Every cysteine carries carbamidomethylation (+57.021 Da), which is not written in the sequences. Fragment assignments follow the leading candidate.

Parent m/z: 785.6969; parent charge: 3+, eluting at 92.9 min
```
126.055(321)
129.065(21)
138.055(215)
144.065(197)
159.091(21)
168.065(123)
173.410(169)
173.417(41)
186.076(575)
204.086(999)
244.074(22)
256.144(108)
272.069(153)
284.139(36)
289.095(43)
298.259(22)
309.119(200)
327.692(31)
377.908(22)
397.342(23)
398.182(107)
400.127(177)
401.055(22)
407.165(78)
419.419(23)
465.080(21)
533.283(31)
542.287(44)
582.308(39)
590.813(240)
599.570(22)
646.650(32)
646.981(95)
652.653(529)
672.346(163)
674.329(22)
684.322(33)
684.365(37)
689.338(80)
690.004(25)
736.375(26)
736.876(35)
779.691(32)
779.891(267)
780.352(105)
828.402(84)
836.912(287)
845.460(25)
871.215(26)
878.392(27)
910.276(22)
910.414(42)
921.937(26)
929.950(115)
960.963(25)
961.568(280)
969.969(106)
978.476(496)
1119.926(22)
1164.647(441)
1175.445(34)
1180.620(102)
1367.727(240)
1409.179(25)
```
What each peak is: 845.460 (y7), 542.287 (y9++ +HT), 1180.620 (y10 +P), 590.813 (y10++), 672.346 (y11++ +Y), 736.375 (y12++ +Q), 779.891 (y13++ +S), 836.912 (y14++ +N), 929.950 (y15++ +W), 978.476 (y16++ +P), 652.653 (y16+++), 272.069 (b2 +[Gln->pyro-Glu]-QC), 400.127 (b3 +Q), 1175.445 (b9), 533.283 (y9-H2O++), 828.402 (y14-NH3++), 969.969 (y16-NH3++), 244.074 (a2), 779.691 (p-H2O+++), 398.182 (internal PWN), 159.091 (imm W), 736.876 (y12++ isotope)
Candidate: [Gln->pyro-Glu]-QCQPWNSQYPHTHTFTALR
Certainty: 99%
Mods: cyclisation to pyroglutamate on the N-terminus
Formula: C105H147N31O30S
Calculated mass: 2354.0651 Da
Precursor mass error: +1.6 ppm
Share of listed intensity explained: 38%
Backbone bonds with an ion: 10 of 18
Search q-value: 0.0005
Source protein: Inactive tyrosine-protein kinase transmembrane receptor ROR1 (ROR1, Q01973)
Taxon: Homo sapiens
Measured neutral mass: 2354.069 Da

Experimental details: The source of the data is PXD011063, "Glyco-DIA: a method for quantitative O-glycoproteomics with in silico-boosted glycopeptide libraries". Species: Homo sapiens. Sample details: material: cells; extract: tryptic digest, VVA lectin enrichment (Tn glycopeptides). Proteins were proteolysed with trypsin. The spectra come from Orbitrap Fusion, and fragmentation was by HCD.